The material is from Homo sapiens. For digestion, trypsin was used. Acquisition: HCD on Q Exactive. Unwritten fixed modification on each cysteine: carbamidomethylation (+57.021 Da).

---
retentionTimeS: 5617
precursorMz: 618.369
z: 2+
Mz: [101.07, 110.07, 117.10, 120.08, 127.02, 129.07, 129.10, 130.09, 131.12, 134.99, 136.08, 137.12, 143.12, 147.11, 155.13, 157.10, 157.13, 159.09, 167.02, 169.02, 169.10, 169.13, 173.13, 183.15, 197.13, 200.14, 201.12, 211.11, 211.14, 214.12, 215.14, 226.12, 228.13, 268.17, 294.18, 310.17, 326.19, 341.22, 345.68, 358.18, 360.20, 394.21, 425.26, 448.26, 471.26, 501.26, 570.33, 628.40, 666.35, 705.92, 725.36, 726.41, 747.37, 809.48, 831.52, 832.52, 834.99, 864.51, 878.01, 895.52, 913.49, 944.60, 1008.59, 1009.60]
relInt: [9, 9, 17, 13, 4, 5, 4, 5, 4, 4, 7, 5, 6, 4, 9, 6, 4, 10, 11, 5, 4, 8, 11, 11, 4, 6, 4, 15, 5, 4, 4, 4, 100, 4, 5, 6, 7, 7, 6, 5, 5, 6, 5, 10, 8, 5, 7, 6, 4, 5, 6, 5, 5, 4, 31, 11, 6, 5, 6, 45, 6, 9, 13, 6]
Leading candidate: VQIPIM(ox)LVGNK(+8)
Assignment confidence: very high, 99%
Formula: C49[13C]6H98N12[15N]2O15S
Share of listed intensity explained: 50%
Cleavages seen: 5 of 10
Neutral mass: 1234.723 Da
Order taken from the database: V1-Q2, P4-L7, G9-N10
Ions assigned:
ion	m/z
Q immonium	101.07
y1-H2O	137.12
y1	155.13
a2	200.14
b2-NH3	211.11
b2	228.13
y3	326.19
b3	341.22
internal-M(ox)LV	360.20
y4	425.26
y8^2	448.26
internal-IPIM(ox)	471.26
internal-PIM(ox)LV	570.33
y8-CH4SO	831.52
y8	895.52
y9-CH4SO	944.60
y9	1008.59